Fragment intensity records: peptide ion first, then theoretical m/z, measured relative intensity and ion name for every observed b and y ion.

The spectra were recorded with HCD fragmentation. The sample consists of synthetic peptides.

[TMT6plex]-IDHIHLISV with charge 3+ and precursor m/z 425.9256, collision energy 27
```
423.245	999 [b(5)^2]
479.787	609 [b(6)^2]
205.118	280 [y(2)]
708.424	170 [b(4)]
118.086	140 [y(1)]
536.329	120 [b(7)^2]
579.845	110 [b(8)^2]
409.748	90 [y(7)^2]
458.281	70 [b(2)]
595.340	70 [b(3)]
298.174	20 [b(3)^2]
354.716	10 [b(4)^2]
845.483	10 [b(5)]
```

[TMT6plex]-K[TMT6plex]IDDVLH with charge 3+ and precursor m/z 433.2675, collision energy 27
```
571.863	999 [b(6)^2]
156.077	839 [y(1)]
465.787	759 [b(4)^2]
515.321	729 [b(5)^2]
408.273	90 [b(3)^2]
269.161	60 [y(2)]
368.229	20 [y(3)]
1029.635	20 [b(5)]
294.218	10 [b(1)^2]
350.760	10 [b(2)^2]
483.256	10 [y(4)]
```

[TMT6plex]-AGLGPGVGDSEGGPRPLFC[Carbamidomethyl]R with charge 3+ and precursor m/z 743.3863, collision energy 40
```
528.334	999 [b(4)]
692.355	839 [y(5)]
638.317	789 [y(11)^2]
682.409	769 [b(6)]
358.229	649 [b(2)]
175.119	619 [y(1)]
471.313	519 [b(3)]
530.279	470 [y(9)^2]
301.207	410 [b(1)]
953.525	260 [b(9)]
120.081	140 [immonium F]
781.477	140 [b(7)]
482.218	130 [y(3)]
850.912	130 [y(16)^2]
879.423	120 [y(17)^2]
964.476	120 [y(19)^2]
335.150	110 [y(2)]
595.302	100 [y(4)]
768.902	90 [b(15)^2]
594.801	70 [y(10)^2]
838.498	60 [b(8)]
1040.557	60 [b(10)]
473.258	50 [y(7)^2]
1226.621	50 [b(12)]
501.769	40 [y(8)^2]
625.387	40 [b(5)]
724.341	40 [y(13)^2]
802.386	40 [y(15)^2]
1275.626	40 [y(11)]
935.965	30 [y(18)^2]
```

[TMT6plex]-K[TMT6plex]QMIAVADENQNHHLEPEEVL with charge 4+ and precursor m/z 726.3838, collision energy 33
```
773.076	999 [b(16)^3]
692.367	350 [b(14)^3]
658.394	250 [b(8)^2]
730.061	240 [b(15)^3]
515.828	220 [b(5)^2]
891.455	210 [b(19)^3]
565.362	200 [b(6)^2]
848.441	180 [b(18)^3]
231.170	130 [y(2)]
600.881	130 [b(7)^2]
480.309	120 [b(4)^2]
646.680	120 [b(13)^3]
722.915	110 [b(9)^2]
132.102	100 [y(1)]
423.767	80 [b(3)^2]
900.988	80 [b(12)^2]
969.517	70 [b(13)^2]
779.937	60 [b(10)^2]
843.966	60 [b(11)^2]
1159.110	40 [b(16)^2]
358.247	30 [b(2)^2]
586.308	30 [y(5)]
805.427	30 [b(17)^3]
294.218	20 [b(1)^2]
1038.047	20 [b(14)^2]
1094.589	20 [b(15)^2]
360.213	10 [y(3)]
587.428	10 [b(1)]
1315.781	10 [b(8)]
```

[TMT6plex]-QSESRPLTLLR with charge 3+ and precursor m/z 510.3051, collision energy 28
```
478.306	999 [y(8)^2]
574.303	370 [b(3)]
409.222	290 [b(5)^2]
175.119	170 [y(1)]
677.898	170 [b(10)^2]
712.472	140 [y(6)]
621.356	120 [b(9)^2]
356.739	50 [y(6)^2]
502.335	40 [y(4)]
564.814	40 [b(8)^2]
358.229	30 [b(1)]
586.343	30 [y(10)^2]
445.261	20 [b(2)]
514.290	10 [b(7)^2]
542.827	10 [y(9)^2]
615.419	10 [y(5)]
661.335	10 [b(4)]
```

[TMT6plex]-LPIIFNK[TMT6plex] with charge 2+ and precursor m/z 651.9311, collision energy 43
```
343.254	999 [b(1)]
637.387	649 [y(3)]
960.608	569 [y(6)]
490.319	430 [y(2)]
750.471	360 [y(4)]
376.276	350 [y(1)]
553.391	240 [b(3)]
440.307	140 [b(2)]
666.475	130 [b(4)]
863.555	70 [y(5)]
813.544	40 [b(5)]
927.586	30 [b(6)]
```

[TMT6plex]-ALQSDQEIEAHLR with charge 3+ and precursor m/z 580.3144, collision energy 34
```
625.342	999 [y(5)]
542.350	769 [b(3)]
744.409	749 [b(5)]
738.426	729 [y(6)]
414.291	579 [b(2)]
496.299	579 [y(4)]
1001.510	539 [b(7)]
867.468	410 [y(7)]
175.119	310 [y(1)]
629.382	280 [b(4)]
872.468	280 [b(6)]
425.262	260 [y(3)]
301.207	230 [b(1)]
369.716	140 [y(6)^2]
288.203	110 [y(2)]
213.135	100 [y(3)^2]
248.653	100 [y(4)^2]
995.527	100 [y(8)]
313.174	60 [y(5)^2]
```

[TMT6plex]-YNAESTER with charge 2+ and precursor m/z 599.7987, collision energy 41
```
175.119	999 [y(1)]
578.314	789 [b(3)]
507.276	699 [b(2)]
707.356	609 [b(4)]
492.241	310 [y(4)]
794.388	170 [b(5)]
692.321	90 [y(6)]
1024.479	80 [b(7)]
304.162	60 [y(2)]
```

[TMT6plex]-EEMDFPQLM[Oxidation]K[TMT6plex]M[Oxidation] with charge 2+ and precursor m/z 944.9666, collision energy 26
```
734.323	999 [b(4)]
1155.610	430 [y(7)]
862.444	400 [b(10)^2]
1008.542	300 [y(6)]
488.255	140 [b(2)]
359.213	110 [b(1)]
619.296	110 [b(3)]
1219.587	100 [b(8)]
1401.678	90 [y(9)]
1106.503	70 [b(7)]
523.311	60 [y(2)]
1366.622	60 [b(9)]
1270.637	50 [y(8)]
504.775	30 [y(6)^2]
670.347	30 [y(3)]
```

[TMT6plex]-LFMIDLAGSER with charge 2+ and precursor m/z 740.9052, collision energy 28
```
632.336	999 [y(6)]
849.474	876 [b(5)]
343.254	438 [b(1)]
1138.556	410 [y(10)]
175.119	260 [y(1)]
490.323	192 [b(2)]
734.447	150 [b(4)]
621.363	137 [b(3)]
747.363	137 [y(7)]
991.488	137 [y(9)]
1033.595	137 [b(7)]
1306.691	123 [b(10)]
860.447	96 [y(8)]
962.558	96 [b(6)]
519.252	55 [y(5)]
1090.617	41 [b(8)]
1177.649	41 [b(9)]
391.194	27 [y(3)]
448.215	27 [y(4)]
```

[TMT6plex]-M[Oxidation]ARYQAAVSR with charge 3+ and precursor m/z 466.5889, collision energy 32
```
511.281	999 [y(9)^2]
503.294	787 [y(5)]
175.119	651 [y(1)]
432.257	636 [y(4)]
631.352	348 [y(6)]
361.219	333 [y(3)]
519.274	318 [b(7)^2]
612.324	272 [b(9)^2]
568.808	257 [b(8)^2]
794.416	212 [y(7)]
302.676	182 [b(3)^2]
448.243	166 [b(2)]
262.151	151 [y(2)]
475.762	121 [y(8)^2]
```